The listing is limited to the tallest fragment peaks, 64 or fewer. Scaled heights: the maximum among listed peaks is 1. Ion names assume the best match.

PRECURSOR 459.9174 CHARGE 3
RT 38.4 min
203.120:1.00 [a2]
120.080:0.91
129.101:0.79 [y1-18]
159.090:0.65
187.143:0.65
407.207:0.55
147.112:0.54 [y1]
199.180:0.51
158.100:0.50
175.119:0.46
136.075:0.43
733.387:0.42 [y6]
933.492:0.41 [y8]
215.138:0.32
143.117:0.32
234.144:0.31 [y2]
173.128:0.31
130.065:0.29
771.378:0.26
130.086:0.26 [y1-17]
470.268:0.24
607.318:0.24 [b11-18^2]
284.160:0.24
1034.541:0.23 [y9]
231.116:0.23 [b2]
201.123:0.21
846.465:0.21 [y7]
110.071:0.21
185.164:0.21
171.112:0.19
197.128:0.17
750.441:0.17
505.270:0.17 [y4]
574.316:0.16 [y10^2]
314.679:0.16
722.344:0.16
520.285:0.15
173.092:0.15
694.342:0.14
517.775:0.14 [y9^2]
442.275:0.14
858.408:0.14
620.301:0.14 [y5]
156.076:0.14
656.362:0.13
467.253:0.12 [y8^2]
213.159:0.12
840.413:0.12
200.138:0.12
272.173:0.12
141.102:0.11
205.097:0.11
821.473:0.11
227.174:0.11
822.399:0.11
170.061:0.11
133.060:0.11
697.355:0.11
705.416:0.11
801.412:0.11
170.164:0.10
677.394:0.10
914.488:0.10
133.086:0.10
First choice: MVLTSLLDRDSK
Assignment confidence: 99%
Also possible: none
Mods: none
Elemental formula: C58H104N16O20S
Calculated mass: 1376.7334 Da
Precursor error: -2.2 ppm
Matched intensity: 33%

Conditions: Enzyme: trypsin. Run on Orbitrap Exploris 480, fragmented with HCD.